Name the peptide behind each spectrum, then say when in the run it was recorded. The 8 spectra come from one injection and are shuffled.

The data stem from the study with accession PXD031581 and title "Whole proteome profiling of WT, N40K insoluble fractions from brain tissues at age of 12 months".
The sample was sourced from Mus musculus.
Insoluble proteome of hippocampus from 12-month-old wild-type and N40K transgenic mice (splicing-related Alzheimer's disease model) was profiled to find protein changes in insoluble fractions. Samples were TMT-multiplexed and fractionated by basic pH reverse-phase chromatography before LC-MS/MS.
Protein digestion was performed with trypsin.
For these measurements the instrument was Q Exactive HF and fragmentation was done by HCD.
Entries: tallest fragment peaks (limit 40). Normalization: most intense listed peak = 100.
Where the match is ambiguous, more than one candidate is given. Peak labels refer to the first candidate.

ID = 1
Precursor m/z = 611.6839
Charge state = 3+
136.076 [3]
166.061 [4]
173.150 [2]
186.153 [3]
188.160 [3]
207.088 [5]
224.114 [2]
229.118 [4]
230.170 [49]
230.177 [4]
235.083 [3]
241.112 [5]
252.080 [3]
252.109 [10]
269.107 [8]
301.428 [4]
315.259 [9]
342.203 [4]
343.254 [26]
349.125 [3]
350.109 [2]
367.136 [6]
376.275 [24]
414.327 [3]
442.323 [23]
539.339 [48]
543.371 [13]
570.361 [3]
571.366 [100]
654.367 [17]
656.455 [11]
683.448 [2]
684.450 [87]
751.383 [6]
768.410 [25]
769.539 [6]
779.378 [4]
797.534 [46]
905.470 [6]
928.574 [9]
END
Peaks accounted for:
y1: 376.275
y2: 539.339
y3: 654.367
y4: 768.410
y5: 905.470
b1: 343.254
b2: 442.323
b3: 571.366
b4: 684.450
b5: 797.534
b6: 928.574
y4-NH3: 751.383
a1: 315.259
a2: 414.327
a3: 543.371
a4: 656.455
a5: 769.539
internal-HN-CO: 224.114
internal-VE: 229.118
internal-MH-CO: 241.112
internal-HN: 252.109
internal-MH: 269.107
internal-VEL: 342.203
internal-HND: 367.136
immonium Y: 136.076
intact tag: 230.170
Suggested sequence: (+229.16)-LVELLMHNDYK(+229.16)
Conf.: 0.99
Eluted at 89.7 min

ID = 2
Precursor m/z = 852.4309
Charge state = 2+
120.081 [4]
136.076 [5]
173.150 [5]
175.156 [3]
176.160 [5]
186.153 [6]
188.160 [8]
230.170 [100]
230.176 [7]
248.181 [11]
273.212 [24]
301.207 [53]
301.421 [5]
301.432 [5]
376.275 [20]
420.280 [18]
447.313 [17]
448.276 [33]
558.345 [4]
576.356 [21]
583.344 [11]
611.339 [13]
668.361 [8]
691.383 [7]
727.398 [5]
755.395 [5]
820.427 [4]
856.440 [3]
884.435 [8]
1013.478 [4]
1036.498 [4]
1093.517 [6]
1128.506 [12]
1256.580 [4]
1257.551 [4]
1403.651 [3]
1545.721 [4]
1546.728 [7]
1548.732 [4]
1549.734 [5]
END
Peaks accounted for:
y1: 376.275
y2: 447.313
y3: 576.356
y4: 691.383
y5: 820.427
y7: 1036.498
y8: 1093.517
y9: 1256.580
y10: 1403.651
b1: 301.207
b2: 448.276
b3: 611.339
b4: 668.361
b5: 755.395
b6: 884.435
b7: 1013.478
b8: 1128.506
b9: 1257.551
y3-H2O: 558.345
a1: 273.212
a2: 420.280
a3: 583.344
a5: 727.398
a6: 856.440
immonium F: 120.081
immonium Y: 136.076
intact tag: 230.170
Suggested sequence: (+229.16)-AFYGSEEDEAK(+229.16)
Conf.: 0.99
Eluted at 36.5 min

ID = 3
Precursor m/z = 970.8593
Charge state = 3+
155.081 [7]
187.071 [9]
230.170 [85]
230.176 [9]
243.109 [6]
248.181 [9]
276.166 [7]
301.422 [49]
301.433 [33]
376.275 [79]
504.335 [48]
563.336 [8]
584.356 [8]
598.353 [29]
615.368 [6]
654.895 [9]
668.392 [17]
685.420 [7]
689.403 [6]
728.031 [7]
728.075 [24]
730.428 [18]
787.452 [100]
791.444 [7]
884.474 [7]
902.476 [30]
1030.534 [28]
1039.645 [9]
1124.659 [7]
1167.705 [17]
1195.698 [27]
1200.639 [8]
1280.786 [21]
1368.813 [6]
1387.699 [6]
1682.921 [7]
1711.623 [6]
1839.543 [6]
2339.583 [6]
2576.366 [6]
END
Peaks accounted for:
y1: 376.275
y2: 504.335
y4: 730.428
y5: 787.452
y6: 902.476
y8: 1030.534
y10: 1200.639
b4: 685.420
b9: 1124.659
b10: 1195.698
b10++: 598.353
b11++: 654.895
b14++: 791.444
b16++: 884.474
y3-H2O: 615.368
b4-NH3: 668.392
b12-H2O++: 689.403
a10: 1167.705
internal-GP: 155.081
internal-EG: 187.071
intact tag: 230.170
Suggested sequence: (+229.16)-GIREPVSVGALSEGEGLGADGPEQK(+229.16)
Conf.: 0.99
Eluted at 63.7 min

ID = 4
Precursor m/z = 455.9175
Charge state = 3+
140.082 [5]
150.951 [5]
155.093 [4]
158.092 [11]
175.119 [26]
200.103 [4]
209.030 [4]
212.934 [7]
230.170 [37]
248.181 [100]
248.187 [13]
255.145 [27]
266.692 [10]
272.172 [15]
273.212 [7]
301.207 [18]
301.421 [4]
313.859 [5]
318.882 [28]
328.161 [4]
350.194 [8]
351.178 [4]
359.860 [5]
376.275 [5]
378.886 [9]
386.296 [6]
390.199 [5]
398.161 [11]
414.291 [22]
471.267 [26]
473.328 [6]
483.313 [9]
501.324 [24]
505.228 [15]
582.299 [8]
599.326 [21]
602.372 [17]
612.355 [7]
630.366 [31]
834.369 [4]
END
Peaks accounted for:
y1: 175.119
y2: 272.172
y4: 471.267
y5: 599.326
b1: 301.207
b2: 414.291
b3: 501.324
b4: 630.366
y1-NH3: 158.092
y2-NH3: 255.145
y5-NH3: 582.299
b3-H2O: 483.313
b4-H2O: 612.355
a1: 273.212
a2: 386.296
a3: 473.328
a4: 602.372
internal-QA: 200.103
internal-QAQ: 328.161
intact tag: 230.170
Suggested sequence: (+229.16)-ALSEHQAQPR
Conf.: 0.90
Eluted at 17.8 min

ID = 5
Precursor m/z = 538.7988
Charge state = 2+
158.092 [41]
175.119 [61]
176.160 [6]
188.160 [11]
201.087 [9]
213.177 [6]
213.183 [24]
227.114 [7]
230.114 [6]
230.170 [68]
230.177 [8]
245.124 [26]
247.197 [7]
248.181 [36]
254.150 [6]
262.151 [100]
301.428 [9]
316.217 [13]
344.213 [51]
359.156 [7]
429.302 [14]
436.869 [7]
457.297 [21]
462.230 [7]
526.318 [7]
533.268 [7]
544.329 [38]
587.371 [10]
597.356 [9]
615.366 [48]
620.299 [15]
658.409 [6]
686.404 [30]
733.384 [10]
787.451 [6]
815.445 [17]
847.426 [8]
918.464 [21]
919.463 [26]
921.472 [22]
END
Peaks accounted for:
y1: 175.119
y2: 262.151
y4: 462.230
y5: 533.268
y6: 620.299
y7: 733.384
b1: 344.213
b2: 457.297
b3: 544.329
b4: 615.366
b5: 686.404
b6: 815.445
y1-NH3: 158.092
y2-NH3: 245.124
b3-H2O: 526.318
b4-H2O: 597.356
a1: 316.217
a2: 429.302
a4: 587.371
a5: 658.409
a6: 787.451
internal-AE: 201.087
internal-SAA: 230.114
internal-SAAE: 359.156
intact tag: 230.170
Suggested sequence: (+229.16)-NLSAAESR
Conf.: 0.99
Eluted at 20.0 min

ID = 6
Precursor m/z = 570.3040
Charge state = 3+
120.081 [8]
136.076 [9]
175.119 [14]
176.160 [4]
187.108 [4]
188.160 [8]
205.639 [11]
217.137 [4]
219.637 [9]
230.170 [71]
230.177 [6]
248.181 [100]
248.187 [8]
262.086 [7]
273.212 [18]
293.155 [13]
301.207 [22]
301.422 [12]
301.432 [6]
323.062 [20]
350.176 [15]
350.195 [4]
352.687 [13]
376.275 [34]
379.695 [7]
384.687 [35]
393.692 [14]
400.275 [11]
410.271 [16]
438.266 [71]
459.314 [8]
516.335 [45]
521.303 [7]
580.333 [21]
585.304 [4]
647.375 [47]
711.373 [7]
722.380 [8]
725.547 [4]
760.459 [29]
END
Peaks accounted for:
y1: 376.275
y3: 580.333
y4: 711.373
b1: 301.207
b2: 438.266
b2++: 219.637
b3: 585.304
b3++: 293.155
b4++: 350.176
b5++: 393.692
y2-CH4SO: 459.314
y3-CH4SO: 516.335
y4-CH4SO: 647.375
y5-CH4SO: 760.459
b3-CH4SO: 521.303
b5-CH4SO: 722.380
b5-H2O++: 384.687
a1: 273.212
a2: 410.271
intact tag: 230.170
Suggested sequence: (+229.16)-AHM(+15.99)NSVLMGM(+15.99)K(+229.16)
Conf.: 0.95
Eluted at 30.2 min

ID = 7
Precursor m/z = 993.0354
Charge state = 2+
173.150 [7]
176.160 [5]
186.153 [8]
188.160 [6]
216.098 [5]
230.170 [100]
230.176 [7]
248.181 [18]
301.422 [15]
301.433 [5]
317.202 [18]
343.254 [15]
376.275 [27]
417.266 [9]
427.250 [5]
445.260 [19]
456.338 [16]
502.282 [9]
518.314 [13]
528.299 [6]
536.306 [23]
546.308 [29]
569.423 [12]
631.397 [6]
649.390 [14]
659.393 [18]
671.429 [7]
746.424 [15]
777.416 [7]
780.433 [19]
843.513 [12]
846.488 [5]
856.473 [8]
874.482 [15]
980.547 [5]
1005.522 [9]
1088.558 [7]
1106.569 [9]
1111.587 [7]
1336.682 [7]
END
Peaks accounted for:
y1: 376.275
y2: 536.306
y3: 649.390
y4: 780.433
y6: 980.547
y7: 1111.587
b1: 317.202
b2: 445.260
b3: 546.308
b4: 659.393
b5: 746.424
b6: 874.482
b7: 1005.522
b8: 1106.569
b10: 1336.682
b2-H2O: 427.250
b3-H2O: 528.299
b6-H2O: 856.473
b8-H2O: 1088.558
a2: 417.266
a3: 518.314
a4: 631.397
a6: 846.488
internal-SQ: 216.098
intact tag: 230.170
Suggested sequence: (+229.16)-SQTLSQMTVMLC(+57.02)K(+229.16)
Conf.: 0.99
Eluted at 84.6 min

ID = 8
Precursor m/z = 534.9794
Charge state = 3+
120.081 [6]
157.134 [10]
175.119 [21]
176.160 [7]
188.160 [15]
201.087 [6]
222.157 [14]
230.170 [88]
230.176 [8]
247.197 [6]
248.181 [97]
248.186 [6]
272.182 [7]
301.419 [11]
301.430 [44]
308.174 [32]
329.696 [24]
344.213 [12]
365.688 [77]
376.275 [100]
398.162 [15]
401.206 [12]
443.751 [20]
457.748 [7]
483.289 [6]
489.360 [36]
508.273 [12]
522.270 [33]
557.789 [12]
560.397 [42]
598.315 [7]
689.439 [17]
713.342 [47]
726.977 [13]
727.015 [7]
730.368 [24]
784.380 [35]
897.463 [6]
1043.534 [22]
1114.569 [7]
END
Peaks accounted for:
y1: 376.275
y2: 489.360
y3: 560.397
y4: 689.439
b1: 344.213
b3++: 308.174
b4: 730.368
b4++: 365.688
b5++: 401.206
b6++: 457.748
b7: 1043.534
b7++: 522.270
b8: 1114.569
b8++: 557.789
b2-NH3: 483.289
b3-NH3: 598.315
b4-NH3: 713.342
b5-NH3: 784.380
b6-NH3: 897.463
internal-EA: 201.087
intact tag: 230.170
Suggested sequence: (+229.16)-NRDDALEAIK(+229.16)
Conf.: 0.99
Eluted at 37.7 min